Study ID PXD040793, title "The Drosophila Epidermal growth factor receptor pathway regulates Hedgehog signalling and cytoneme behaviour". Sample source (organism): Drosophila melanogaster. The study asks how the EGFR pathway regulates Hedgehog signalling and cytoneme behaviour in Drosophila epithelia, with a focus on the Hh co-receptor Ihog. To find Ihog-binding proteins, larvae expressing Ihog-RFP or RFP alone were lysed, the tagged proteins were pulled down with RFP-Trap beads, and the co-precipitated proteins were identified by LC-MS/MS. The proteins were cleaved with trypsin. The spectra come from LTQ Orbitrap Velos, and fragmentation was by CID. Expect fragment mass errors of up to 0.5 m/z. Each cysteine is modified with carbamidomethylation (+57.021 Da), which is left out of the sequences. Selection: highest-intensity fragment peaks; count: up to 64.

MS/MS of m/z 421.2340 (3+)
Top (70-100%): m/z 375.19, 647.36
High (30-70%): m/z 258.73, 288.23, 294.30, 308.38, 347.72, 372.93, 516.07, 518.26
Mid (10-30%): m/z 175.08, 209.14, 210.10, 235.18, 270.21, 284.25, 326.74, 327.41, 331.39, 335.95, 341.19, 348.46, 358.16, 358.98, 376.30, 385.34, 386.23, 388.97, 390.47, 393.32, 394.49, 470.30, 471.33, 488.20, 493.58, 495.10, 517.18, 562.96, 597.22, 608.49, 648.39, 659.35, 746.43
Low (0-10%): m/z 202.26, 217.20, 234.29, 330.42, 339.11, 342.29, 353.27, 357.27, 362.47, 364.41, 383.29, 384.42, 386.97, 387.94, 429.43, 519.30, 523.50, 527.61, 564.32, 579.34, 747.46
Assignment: HAGHLVEIMVR - 0.99
Backbone bonds with an ion: 8 of 10 | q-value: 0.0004 | Source protein: Carboxypeptidase (anon-WO02059370.13, Q9VDT5) | Organism: Drosophila melanogaster | Order not fixed by the main ion series: G3-H4, M9-V10
Matched peaks:
mz,ion
175.08,y1
202.26,b4 2+
209.14,b2
258.73,b5 2+
308.38,b6 2+
372.93,b7 2+
429.43,b8 2+
516.07,b5
517.18,b5 isotope
518.26,y4
519.30,y4 isotope
527.61,y9 2+
562.96,y10 2+
647.36,y5
648.39,y5 isotope
746.43,y6
747.46,y6 isotope